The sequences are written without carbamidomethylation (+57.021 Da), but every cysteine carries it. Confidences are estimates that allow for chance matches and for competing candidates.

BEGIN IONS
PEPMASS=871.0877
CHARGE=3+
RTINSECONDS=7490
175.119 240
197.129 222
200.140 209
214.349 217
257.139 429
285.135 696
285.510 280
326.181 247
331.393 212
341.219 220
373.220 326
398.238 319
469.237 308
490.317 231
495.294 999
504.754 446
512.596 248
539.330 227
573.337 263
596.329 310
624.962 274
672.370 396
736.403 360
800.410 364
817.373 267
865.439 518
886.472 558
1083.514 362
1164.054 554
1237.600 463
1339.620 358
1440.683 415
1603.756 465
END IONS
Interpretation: HFGPTFIHAYTSCNIEYSIPTR
Confidence in the match: confident
Elemental formula: C119H171N31O34S
Matched intensity: 54%
Bonds covered: 13 of 21
Protein match: Ferredoxin oxidoreductase beta subunit (forB2, O67230)
Organism: Aquifex aeolicus
Measured neutral mass: 2610.241 Da
Assignments:
y1 175.119
a2 257.139
b2 285.135
y3 373.220
b8 2+ 469.237
b9 2+ 504.754
y5 573.337
y6 736.403
b7 800.410
b14 2+ 817.373
y7 865.439
y20 2+ 1164.054
y21 2+ 1237.600
y11 1339.620
y12 1440.683
y13 1603.756

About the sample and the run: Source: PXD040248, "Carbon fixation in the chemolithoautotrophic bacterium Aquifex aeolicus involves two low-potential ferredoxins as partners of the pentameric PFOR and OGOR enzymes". The sample was taken from Aquifex aeolicus. Sample details: strain: VF5; material: cells; medium: SME mineral medium with H2/CO2 and thiosulfate; time: late exponential phase; extract: soluble fraction. The protein sample was treated with trypsin for digestion. Instrument: Q Exactive, HCD.